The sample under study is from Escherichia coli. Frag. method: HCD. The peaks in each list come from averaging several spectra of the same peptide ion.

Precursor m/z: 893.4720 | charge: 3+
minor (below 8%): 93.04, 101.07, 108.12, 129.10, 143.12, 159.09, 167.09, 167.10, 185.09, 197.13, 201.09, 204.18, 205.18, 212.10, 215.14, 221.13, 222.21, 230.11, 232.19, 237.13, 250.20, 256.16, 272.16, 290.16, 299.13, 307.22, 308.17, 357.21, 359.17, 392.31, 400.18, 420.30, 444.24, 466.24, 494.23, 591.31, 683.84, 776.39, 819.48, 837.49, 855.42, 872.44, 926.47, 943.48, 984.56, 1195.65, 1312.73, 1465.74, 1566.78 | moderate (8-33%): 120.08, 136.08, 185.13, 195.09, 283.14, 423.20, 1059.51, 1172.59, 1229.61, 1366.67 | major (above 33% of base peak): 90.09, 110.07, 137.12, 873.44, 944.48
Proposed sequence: K[Label:13C(6)15N(2)]LGLTNTTFQTVHGLDAPGQFSTAR[Label:13C(6)15N(4)] (99%)
Modifications: a heavy SILAC label on K1 and a heavy SILAC label on R25
Formula: C105[13C]12H186N28[15N]6O37
Calculated mass: 2677.3943 Da
Protein: D-alanyl-D-alanine carboxypeptidase DacC (dacC, P08506)
Location: 161-185
Taxon: Escherichia coli
Fragment matches: 101.07 is imm Q | 110.07 is imm H | 120.08 is imm F | 167.09 is int HG-CO | 185.13 is y1 | 195.09 is int HG | 197.13 is int LT-H2O | 212.10 is int QT-H2O | 215.14 is int LT | 222.21 is a2 | 230.11 is int QT | 232.19 is b2-H2O | 237.13 is int VH | 250.20 is b2 | 256.16 is y2 | 272.16 is int GLT | 283.14 is int PGQ | 307.22 is b3 | 308.17 is int HGL | 357.21 is y3 | 392.31 is a4 | 420.30 is b4 | 423.20 is int HGLD | 444.24 is y4 | 466.24 is int QTVH | 591.31 is y5 | 683.84 is y13 2+ | 776.39 is y7 | 819.48 is b8-H2O | 837.49 is b8 | 873.44 is y8 | 926.47 is y9-H2O | 944.48 is y9 | 984.56 is b9 | 1059.51 is y10 | 1172.59 is y11 | 1195.65 is b11-H2O | 1229.61 is y12 | 1312.73 is b12 | 1366.67 is y13 | 1465.74 is y14 | 1566.78 is y15